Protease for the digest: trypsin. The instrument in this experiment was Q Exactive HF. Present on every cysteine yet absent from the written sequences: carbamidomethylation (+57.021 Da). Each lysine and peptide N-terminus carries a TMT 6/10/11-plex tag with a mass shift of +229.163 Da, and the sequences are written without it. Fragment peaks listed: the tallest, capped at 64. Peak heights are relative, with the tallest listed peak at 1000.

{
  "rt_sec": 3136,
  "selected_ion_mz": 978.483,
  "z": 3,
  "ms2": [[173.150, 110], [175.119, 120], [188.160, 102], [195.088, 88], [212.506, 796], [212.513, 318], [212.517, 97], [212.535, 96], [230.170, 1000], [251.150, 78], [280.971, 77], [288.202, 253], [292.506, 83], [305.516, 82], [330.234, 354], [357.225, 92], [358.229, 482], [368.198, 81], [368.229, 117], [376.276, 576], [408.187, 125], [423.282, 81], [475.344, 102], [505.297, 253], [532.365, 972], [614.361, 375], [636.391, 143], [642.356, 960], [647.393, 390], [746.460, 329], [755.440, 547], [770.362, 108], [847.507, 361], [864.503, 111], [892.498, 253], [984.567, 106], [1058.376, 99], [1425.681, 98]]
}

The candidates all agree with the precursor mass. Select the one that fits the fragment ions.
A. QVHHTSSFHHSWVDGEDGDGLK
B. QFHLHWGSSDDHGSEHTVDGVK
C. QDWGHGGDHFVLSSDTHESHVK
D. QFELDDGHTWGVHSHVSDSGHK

B; QFHLHWGSSDDHGSEHTVDGVK. Match counts for b and y ions: 2 for A, 13 for B, 3 for C and 3 for D.

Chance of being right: 0.99
Matched peaks: {"195.088": "int. HG", "230.170": "tag ion", "251.150": "int. HL", "330.234": "a1", "358.229": "b1", "376.276": "y1", "475.344": "y2", "505.297": "b2", "532.365": "y3", "614.361": "a3", "642.356": "b3", "647.393": "y4", "746.460": "y5", "755.440": "b4", "770.362": "b11++", "847.507": "y6", "864.503": "a5", "892.498": "b5", "984.567": "y7"}